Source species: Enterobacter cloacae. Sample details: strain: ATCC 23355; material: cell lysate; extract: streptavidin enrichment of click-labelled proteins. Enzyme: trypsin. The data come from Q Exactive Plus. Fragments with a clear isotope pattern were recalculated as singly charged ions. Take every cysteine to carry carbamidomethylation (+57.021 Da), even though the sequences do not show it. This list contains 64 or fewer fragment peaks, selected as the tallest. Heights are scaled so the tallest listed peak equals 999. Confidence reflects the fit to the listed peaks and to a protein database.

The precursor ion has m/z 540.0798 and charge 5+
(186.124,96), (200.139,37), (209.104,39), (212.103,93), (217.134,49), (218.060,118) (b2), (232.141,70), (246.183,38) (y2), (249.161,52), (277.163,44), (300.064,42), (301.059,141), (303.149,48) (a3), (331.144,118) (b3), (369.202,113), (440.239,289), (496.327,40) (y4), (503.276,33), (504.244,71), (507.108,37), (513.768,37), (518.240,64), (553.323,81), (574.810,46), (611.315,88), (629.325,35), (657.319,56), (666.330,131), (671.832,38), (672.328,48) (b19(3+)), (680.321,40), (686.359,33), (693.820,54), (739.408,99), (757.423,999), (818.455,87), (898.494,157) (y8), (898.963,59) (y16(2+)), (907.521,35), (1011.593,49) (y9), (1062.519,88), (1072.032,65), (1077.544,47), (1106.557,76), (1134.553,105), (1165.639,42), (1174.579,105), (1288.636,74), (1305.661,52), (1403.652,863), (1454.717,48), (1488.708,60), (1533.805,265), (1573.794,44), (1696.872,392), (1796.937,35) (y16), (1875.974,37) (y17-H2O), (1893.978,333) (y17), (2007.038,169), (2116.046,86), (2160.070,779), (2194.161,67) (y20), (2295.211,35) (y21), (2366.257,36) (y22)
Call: CGIATTAKPEN(deam)ALGHYITDSVHIVK
Est. probability: 0.80
Precursor neutral mass: 2695.363 Da